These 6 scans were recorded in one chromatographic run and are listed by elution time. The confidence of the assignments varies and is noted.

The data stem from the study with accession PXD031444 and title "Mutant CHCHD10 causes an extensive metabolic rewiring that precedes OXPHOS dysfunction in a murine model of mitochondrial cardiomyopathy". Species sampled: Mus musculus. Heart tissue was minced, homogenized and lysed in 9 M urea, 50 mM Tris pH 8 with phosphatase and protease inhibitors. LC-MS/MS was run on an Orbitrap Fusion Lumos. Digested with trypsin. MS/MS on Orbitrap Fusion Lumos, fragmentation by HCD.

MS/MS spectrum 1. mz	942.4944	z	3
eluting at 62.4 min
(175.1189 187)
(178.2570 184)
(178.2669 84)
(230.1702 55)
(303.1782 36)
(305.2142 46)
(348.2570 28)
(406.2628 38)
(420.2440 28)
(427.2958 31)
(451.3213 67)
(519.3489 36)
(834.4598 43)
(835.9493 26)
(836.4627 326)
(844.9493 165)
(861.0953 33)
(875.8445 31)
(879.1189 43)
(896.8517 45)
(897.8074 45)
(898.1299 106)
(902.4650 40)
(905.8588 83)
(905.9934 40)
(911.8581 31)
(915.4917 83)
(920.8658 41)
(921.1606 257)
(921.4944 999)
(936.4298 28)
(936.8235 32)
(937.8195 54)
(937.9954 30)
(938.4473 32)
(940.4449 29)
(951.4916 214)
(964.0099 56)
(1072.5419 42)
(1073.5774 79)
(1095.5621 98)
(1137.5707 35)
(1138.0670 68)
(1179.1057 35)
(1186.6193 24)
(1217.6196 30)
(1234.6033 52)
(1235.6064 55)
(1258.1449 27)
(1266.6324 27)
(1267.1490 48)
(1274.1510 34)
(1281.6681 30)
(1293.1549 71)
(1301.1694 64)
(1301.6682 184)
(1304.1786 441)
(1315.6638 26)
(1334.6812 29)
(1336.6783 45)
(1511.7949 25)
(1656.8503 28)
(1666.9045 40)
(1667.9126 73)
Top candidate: (tmtpro)-TLM(ox)LNEDK(tmtpro)PADDYSAVLQR with a sodium ion in place of a proton (+21.982 Da) (unlocalised) (high, 90%)
Labelled peaks:
175.1189 → y1
303.1782 → y2
305.2142 → tag ion
406.2628 → b1
519.3489 → b2
835.9493 → b9-H2O^2
836.4627 → y7
902.4650 → y13^2
921.1606 → parent-CH4SO^3
936.8235 → parent-NH3^3
937.9954 → b11^2
951.4916 → y8
1095.5621 → b7-CH4SO
1234.6033 → y11
1235.6064 → y11+i
1666.9045 → y12
1667.9126 → y12+i

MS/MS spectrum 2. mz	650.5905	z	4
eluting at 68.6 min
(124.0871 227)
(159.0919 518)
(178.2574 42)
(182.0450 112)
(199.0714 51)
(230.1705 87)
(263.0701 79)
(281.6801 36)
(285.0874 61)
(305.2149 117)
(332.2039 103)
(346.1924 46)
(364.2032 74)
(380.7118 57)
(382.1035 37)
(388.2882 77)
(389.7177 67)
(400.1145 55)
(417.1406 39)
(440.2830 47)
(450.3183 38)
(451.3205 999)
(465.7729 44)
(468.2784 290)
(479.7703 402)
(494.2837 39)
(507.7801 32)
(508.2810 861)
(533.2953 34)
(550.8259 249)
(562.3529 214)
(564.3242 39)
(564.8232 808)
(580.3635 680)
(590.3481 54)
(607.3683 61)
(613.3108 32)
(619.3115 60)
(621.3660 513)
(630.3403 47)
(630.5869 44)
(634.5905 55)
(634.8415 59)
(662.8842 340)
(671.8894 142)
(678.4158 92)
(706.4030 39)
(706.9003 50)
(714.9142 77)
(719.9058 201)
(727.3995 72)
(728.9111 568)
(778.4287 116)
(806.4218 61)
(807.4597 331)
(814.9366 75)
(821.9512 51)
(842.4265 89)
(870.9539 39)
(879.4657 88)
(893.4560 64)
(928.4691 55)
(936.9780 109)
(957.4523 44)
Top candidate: (tmtpro)-YPIE(me)HGIITNWDDM(ox)EK(tmtpro) (very low, 25%) / another sequence or form (moderate, 75%)
Labelled peaks:
159.0919 → imm. W
263.0701 → int DM(ox)
281.6801 → y2-H2O^2
305.2149 → tag ion
332.2039 → y3-CH4SO^2
364.2032 → y3^2
417.1406 → int WDD
440.2830 → a1
451.3205 → y1
468.2784 → b1
479.7703 → b5^2
508.2810 → b6^2
562.3529 → y2-H2O
564.8232 → b7^2
580.3635 → y2
621.3660 → b8^2
634.5905 → parent-CH4SO^4
634.8415 → parent-CH4SO^4+i
662.8842 → b9-H2O^2
671.8894 → b9^2
678.4158 → b3
719.9058 → b10-H2O^2
727.3995 → y3
728.9111 → b10^2
778.4287 → y4-CH4SO
821.9512 → b11^2
842.4265 → y4
870.9539 → b12-NH3^2
879.4657 → b12^2
893.4560 → y5-CH4SO
928.4691 → b13-NH3^2
936.9780 → b13^2
957.4523 → y5

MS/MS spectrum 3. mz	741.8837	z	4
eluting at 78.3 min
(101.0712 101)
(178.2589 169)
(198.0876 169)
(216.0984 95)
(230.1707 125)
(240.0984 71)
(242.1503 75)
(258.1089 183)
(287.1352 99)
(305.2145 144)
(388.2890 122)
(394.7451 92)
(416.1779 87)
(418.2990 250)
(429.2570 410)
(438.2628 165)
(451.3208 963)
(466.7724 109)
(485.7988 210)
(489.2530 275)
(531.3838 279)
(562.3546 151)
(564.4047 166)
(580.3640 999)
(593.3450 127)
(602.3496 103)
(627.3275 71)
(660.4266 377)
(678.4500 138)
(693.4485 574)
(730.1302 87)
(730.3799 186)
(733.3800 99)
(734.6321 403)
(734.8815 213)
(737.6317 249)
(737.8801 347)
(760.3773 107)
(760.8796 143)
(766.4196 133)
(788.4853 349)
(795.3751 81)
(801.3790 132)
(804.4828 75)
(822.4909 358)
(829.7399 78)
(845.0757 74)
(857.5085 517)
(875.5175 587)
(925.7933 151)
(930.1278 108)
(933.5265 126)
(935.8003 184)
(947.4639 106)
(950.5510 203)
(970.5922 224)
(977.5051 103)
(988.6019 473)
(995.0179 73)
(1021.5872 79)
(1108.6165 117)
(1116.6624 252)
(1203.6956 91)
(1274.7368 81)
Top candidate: (tmtpro)-TREGNDLYHEMIESGVINLK(tmtpro) with a calcium ion in place of two protons (+37.947 Da) (unlocalised) (low, 40%) / another sequence or form (low, 60%)
Labelled peaks:
305.2145 → tag ion
451.3208 → y1
489.2530 → b6^2
564.4047 → y2
627.3275 → b8^2
678.4500 → y3
737.6317 → parent-NH3^4
737.8801 → parent-NH3^4+i
760.3773 → b10^2
760.8796 → b10^2+i
977.5051 → b6

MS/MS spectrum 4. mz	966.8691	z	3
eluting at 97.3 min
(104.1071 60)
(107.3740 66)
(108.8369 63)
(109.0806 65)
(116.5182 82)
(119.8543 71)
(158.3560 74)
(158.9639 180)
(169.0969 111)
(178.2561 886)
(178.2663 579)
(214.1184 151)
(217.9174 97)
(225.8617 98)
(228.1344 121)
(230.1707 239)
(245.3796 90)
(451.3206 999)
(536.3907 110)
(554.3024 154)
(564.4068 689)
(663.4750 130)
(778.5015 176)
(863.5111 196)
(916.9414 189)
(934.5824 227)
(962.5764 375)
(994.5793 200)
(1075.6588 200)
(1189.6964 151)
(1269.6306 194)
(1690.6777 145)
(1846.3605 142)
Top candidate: VNPSRLPVVIGGLLDVDC(cam)SEDVIK(tmtpro) (very high, 99%)
Labelled peaks:
214.1184 → b2
228.1344 → int IGG
451.3206 → y1
554.3024 → b5
564.4068 → y2
663.4750 → y3
778.5015 → y4
863.5111 → b8
934.5824 → a9
962.5764 → b9
994.5793 → y6
1075.6588 → b10
1189.6964 → b12
1269.6306 → y8

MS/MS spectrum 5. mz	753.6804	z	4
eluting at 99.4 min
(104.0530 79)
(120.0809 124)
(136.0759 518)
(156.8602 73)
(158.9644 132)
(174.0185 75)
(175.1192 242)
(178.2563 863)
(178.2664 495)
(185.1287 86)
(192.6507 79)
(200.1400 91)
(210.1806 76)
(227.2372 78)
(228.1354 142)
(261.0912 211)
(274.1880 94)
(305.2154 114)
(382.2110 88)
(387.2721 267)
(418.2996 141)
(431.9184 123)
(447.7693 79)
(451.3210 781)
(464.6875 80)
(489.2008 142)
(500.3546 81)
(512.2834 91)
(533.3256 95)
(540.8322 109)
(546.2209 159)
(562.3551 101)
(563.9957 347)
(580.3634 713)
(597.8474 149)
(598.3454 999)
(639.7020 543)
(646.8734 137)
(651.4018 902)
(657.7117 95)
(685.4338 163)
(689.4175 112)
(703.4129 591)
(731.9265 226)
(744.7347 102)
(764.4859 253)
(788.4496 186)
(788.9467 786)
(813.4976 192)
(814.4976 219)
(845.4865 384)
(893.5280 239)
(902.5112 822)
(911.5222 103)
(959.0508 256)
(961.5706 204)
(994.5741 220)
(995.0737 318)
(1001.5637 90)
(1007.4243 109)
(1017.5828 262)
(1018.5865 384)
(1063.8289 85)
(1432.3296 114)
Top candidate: (tmtpro)-LN(deam)K(tmtpro)DDPIGNINLAMEIAEK(tmtpro) (very high, 99%)
Labelled peaks:
104.0530 → imm. M
185.1287 → int LA
200.1400 → int NI-CO
228.1354 → int NI
261.0912 → int ME
305.2154 → tag ion
382.2110 → int PIGN
418.2996 → b1
451.3210 → y1
533.3256 → b2
540.8322 → b4^2
562.3551 → y2-H2O
580.3634 → y2
598.3454 → b5^2
646.8734 → b6^2
651.4018 → y3
703.4129 → b7^2
731.9265 → b8^2
764.4859 → y4
788.9467 → b9^2
845.4865 → b10^2
893.5280 → y5
902.5112 → b11^2
959.0508 → b12^2
994.5741 → b13^2
995.0737 → b13^2+i

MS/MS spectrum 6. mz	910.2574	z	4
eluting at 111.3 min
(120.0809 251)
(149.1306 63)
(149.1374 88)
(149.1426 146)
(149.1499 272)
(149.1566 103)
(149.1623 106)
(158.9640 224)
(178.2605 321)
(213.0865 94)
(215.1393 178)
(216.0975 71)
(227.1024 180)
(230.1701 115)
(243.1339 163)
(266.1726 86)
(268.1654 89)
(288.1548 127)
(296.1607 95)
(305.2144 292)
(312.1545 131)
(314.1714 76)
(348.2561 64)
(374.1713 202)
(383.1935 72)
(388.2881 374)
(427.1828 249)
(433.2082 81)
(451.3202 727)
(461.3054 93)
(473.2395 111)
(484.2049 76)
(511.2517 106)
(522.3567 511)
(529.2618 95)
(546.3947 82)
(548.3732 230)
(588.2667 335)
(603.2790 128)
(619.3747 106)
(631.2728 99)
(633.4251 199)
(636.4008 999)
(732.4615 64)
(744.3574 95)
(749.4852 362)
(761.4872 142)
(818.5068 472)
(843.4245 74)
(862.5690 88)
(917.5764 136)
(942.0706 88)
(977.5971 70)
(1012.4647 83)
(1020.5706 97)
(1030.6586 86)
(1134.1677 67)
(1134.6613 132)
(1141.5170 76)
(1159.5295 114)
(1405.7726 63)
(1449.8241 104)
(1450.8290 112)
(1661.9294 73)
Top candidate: ELASQPDVDGFLVGGASLK(tmtpro)PEFVDIINAK(tmtpro) (high, 90%)
Labelled peaks:
120.0809 → imm. F
213.0865 → int PD
215.1393 → a2
216.0975 → int SQ
227.1024 → int PE
243.1339 → b2
296.1607 → b3-H2O
305.2144 → tag ion
312.1545 → int PDV
314.1714 → b3
374.1713 → int PEF
383.1935 → b4-H2O
427.1828 → int PDVD
433.2082 → int DGFL
451.3202 → y1
473.2395 → int PEFV
484.2049 → int PDVDG
511.2517 → b5-H2O
522.3567 → y2
529.2618 → b5
546.3947 → int LK(tmtpro)
588.2667 → int PEFVD
619.3747 → y3-NH3
631.2728 → int PDVDGF
633.4251 → int SLK(tmtpro)
636.4008 → y3
732.4615 → y4-NH3
749.4852 → y4
862.5690 → y5
977.5971 → y6
1012.4647 → b10
1134.1677 → y16^2
1134.6613 → y16^2+i
1141.5170 → b11-H2O
1159.5295 → b11
1449.8241 → y10
1450.8290 → y10+i